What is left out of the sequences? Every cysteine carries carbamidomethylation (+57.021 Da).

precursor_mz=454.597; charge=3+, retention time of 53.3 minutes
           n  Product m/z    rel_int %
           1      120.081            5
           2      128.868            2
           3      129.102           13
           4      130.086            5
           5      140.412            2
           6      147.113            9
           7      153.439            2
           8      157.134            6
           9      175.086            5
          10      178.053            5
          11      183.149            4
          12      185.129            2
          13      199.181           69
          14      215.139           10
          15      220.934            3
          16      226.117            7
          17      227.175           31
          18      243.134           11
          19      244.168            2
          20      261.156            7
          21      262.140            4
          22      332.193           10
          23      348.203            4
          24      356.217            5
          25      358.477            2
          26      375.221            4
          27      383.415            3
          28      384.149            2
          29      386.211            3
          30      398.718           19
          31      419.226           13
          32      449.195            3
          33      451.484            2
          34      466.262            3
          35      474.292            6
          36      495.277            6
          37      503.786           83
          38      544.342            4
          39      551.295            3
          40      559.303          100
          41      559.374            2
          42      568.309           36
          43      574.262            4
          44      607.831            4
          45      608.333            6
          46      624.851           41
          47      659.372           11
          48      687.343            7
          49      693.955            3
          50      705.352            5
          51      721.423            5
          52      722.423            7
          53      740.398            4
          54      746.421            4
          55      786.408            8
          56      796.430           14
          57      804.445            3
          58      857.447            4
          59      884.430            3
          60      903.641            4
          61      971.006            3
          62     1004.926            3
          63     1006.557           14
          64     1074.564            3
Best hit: LLEPLHDLVANK
Chance of being right: 0.99
Modifications: none; Calculated monoisotopic mass: 1360.7715 Da; Explained intensity: 76%; Bonds covered: 10 of 11; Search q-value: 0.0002; Source protein: Inclusion body clearance protein IML2 (SPBC83.16c, O94699); Taxon: Schizosaccharomyces pombe; Stretches of unproven order: P4-L5
Matched peaks:
559.303,y10-H2O++
503.786,y9++
199.181,a2
624.851,y11++
568.309,y10++
227.175,b2
398.718,y7++
1006.557,y9
796.430,y7
129.102,y1-H2O
659.372,y6
243.134,internal LE
332.193,y3
215.139,internal LE-CO
147.113,y1
261.156,y2
608.333,b11++
495.277,y9-NH3++
130.086,y1-NH3
356.217,b3
348.203,internal PLH
544.342,y5
466.262,b8++

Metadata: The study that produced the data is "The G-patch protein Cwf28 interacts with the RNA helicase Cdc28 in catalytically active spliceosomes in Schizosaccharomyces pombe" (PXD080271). Sample origin: Schizosaccharomyces pombe. The proteins were cleaved with trypsin. Data were collected with HCD fragmentation on LTQ Orbitrap Elite.